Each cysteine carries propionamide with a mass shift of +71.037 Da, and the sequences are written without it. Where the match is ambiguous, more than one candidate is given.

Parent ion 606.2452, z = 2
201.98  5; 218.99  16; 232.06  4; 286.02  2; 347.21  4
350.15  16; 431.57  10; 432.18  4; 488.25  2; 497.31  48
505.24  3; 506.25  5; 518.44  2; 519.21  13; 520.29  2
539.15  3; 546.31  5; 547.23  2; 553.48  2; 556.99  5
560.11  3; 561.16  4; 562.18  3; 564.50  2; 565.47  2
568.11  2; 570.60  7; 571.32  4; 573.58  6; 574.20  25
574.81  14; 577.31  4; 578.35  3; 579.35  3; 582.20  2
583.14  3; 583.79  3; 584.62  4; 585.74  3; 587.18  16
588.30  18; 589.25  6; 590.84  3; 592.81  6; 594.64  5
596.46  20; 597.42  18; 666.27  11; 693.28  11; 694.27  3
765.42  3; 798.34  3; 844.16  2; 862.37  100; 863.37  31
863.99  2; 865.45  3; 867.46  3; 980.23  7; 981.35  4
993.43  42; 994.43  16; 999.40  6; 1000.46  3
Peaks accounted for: y2 (232.06), y3 (347.21), y5 (519.21), y6 (666.27), y8 (862.37), y8++ (431.57), y9 (993.43), y9++ (497.31), b2 (218.99), b3 (350.15), b5 (546.31), b6 (693.28), b8 (865.45), y5 13C (520.29), b5 13C (547.23), b6 13C (694.27), y8 13C (863.37), y9 13C (994.43)
Ranked matches: {"AM(+15.99)MPVM(+15.99)GDDGR": "99%"}
PTMs: oxidation on M2 and oxidation on M6; Theoretical neutral mass: 1210.4781 Da; Share of listed intensity explained: 57%; Bonds covered: 6 of 10; Observed mass: 1210.476 Da; Order not shown by the fragments: A1-M2, P4-V5, G7-D8, G10-R11

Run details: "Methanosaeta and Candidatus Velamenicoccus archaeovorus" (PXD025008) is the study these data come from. Sample details: run type: fraction series; organism: Methanosaeta and Candidatus Velamenicoccus archaeovorus (enrichment culture); material: cells; medium: methanogenic medium with limonene as carbon source; fraction: gel slice 10. The proteins underwent trypsin digestion. Fragmentation: CID; instrument: LTQ Orbitrap Velos. Fragments were measured at unit resolution, so match them within 0.5 m/z.